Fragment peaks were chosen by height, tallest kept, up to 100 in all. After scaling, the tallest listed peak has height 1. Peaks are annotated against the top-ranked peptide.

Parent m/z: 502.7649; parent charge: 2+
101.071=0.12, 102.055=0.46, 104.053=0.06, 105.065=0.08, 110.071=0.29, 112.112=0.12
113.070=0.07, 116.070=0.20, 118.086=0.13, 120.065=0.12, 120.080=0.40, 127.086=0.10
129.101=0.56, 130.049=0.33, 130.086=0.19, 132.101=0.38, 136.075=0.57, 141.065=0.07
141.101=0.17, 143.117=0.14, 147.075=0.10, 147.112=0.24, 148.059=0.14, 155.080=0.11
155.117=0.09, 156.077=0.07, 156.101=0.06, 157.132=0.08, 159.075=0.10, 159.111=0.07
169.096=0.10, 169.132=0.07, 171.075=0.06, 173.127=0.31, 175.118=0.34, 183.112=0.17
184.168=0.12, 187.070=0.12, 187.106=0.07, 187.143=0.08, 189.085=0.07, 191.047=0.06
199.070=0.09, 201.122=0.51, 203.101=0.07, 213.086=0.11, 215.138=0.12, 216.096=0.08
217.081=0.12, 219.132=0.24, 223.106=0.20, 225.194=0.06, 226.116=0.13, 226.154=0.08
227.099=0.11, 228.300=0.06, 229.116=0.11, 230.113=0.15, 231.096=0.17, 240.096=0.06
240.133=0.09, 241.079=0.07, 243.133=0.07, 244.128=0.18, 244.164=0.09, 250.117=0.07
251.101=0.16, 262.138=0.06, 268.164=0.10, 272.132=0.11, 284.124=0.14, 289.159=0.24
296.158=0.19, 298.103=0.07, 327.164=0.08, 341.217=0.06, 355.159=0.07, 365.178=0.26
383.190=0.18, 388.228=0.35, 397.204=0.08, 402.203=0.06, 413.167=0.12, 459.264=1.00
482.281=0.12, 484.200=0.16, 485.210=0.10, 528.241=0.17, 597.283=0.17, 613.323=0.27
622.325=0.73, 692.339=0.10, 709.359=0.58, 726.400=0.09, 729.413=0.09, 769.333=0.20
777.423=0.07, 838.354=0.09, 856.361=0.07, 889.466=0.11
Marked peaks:
  175.118 y1
  289.159 y2
  388.228 y3
  459.264 y4
  622.325 y5
  709.359 y6
  296.158 b3
  383.190 b4
  272.132 y2-NH3
  365.178 b4-H2O
  528.241 b5-H2O
  155.080 a2
  268.164 a3
  101.071 imm(Q)
  136.075 imm(Y)
Sequences that fit:
* (pyro)-QALSYAVNR (confidence 0.90)
PTMs: cyclisation to pyroglutamate on the N-terminus; Chemical formula: C44H69N13O14; Intensity explained: 30%; Protein's organism: Blautia producta

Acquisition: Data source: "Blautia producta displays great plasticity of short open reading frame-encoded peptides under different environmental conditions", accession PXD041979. Species: Blautia producta ATCC 27340 = DSM 2950. Sample conditions: strain: DSM 2950; genome: CP039126; material: cells; time: exponential phase; medium: YCFA; extract: low-molecular-weight fraction, basic depletion (ACN/TEAB). The proteins underwent trypsin digestion. Precursor fragmentation: HCD.